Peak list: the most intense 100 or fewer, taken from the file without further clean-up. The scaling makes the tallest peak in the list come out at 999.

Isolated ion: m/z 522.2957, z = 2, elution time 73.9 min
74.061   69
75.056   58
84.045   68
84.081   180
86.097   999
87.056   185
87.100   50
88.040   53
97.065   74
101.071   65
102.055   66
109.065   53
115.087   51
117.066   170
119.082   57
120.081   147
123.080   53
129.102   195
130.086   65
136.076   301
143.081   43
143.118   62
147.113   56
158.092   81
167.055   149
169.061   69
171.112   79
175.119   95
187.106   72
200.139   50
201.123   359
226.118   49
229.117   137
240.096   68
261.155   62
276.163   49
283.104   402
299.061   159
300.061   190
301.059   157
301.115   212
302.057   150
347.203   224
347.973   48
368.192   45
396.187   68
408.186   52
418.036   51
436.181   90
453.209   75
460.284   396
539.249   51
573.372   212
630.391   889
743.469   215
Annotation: y1 +R (175.12); y2 +T (276.16); y3 +A (347.20); y4 +L (460.28); y5 +L (573.37); y6 +G (630.39); y7 +L (743.47); b3 +EGN (301.12); y1-NH3 (158.09); b2-H2O (169.06); b3-H2O (283.10); b4-H2O (396.19); b5-H2O (453.21); a1 (102.06); LG-CO internal (143.12); LG internal (171.11); imm T (74.06); imm E-H2O (84.05); imm L/I (86.10); imm N (87.06); imm L/I M+1 (87.10)
Putative peptide: EGNLGLLATR
Confidence: 99%
Not ruled out: nothing close
Mods: none | Elemental formula: C44H78N14O15 | Monoisotopic mass: 1042.5771 Da | Precursor error: -0.2 ppm | Share of listed intensity explained: 56% | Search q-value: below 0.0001 | Taxon: Chlamydomonas reinhardtii | Observed mass: 1042.577 Da | Order not shown by the fragments: E1-N3

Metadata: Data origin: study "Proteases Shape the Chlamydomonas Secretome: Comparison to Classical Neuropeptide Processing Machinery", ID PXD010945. Taxonomy: Chlamydomonas reinhardtii. Experimental condition: material: soluble secretome of mating gametes; extract: SDS-PAGE gel slice, tryptic digest. The protease here was trypsin. Mass spectrometer: Orbitrap Fusion.